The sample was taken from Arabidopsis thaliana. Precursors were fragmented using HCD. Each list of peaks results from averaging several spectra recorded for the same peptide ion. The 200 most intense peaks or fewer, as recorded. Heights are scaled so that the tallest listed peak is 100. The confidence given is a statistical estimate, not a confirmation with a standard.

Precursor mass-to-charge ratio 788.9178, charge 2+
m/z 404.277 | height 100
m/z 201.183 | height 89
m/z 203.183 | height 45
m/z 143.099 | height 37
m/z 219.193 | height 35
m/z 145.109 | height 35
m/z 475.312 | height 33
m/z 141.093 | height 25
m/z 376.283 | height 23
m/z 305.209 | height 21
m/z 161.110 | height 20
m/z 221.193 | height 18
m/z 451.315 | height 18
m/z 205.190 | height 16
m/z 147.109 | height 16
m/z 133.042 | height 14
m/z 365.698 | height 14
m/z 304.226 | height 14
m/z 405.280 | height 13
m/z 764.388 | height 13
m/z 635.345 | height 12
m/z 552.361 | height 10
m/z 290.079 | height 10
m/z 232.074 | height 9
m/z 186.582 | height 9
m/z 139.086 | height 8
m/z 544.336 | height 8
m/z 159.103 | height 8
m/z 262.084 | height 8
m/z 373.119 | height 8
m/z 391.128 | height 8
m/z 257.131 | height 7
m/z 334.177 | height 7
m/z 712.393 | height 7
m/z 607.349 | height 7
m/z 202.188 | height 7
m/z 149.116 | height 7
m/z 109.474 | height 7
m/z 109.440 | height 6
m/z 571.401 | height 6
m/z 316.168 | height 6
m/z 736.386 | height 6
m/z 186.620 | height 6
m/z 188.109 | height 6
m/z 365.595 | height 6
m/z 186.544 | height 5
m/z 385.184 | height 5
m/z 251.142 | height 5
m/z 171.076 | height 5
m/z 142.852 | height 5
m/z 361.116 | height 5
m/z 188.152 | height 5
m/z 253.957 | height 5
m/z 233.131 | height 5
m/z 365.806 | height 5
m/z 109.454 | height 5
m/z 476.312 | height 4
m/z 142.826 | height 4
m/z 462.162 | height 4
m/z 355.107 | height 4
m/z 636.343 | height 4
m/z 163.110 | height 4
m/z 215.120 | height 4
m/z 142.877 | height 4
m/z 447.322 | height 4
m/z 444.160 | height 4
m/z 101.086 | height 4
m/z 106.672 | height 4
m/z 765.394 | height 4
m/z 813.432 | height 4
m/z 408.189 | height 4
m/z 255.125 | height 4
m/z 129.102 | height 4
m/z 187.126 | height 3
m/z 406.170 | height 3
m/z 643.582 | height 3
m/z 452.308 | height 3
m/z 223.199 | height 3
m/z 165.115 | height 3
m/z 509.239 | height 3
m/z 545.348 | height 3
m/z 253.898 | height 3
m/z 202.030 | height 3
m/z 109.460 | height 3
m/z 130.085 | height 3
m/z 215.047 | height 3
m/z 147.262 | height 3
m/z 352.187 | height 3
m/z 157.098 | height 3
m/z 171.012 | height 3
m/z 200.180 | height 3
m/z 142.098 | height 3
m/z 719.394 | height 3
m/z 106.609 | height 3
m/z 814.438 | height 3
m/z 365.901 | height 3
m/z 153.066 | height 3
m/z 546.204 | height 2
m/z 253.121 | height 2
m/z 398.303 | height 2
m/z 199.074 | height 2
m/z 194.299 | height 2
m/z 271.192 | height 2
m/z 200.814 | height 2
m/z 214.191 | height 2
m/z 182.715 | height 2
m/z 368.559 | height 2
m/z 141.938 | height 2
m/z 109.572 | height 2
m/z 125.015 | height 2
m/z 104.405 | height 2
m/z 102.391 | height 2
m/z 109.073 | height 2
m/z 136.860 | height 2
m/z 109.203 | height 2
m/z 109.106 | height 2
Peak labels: 451.315 (y1 +K(+304.21)), 552.361 (y2 +T), 712.393 (y3 +C(+57.02)), 813.432 (y4 +T), 404.277 (b1 +(+304.21)-V), 475.312 (b2 +A), 635.345 (b3 +C(+57.02)), 764.388 (b4 +E), 376.283 (a1), 447.322 (a2), 607.349 (a3), 736.386 (a4), 361.116 (internal-AC(+57.02)E), 373.119 (internal-C(+57.02)ET-H2O), 391.128 (internal-C(+57.02)ET), 462.162 (internal-AC(+57.02)ET), 133.042 (C(cam) immonium), 305.209 (tag ion), 405.280 (b1 isotope), 476.312 (b2 isotope), 636.343 (b3 isotope), 765.394 (b4 isotope), 814.438 (y4 isotope)
Sequence: (+304.21)-VAC(+57.02)ETC(+57.02)TK(+304.21) - secure
Theoretical neutral mass: 1575.8210 Da; Intensity explained: 32%; Order taken from the database: none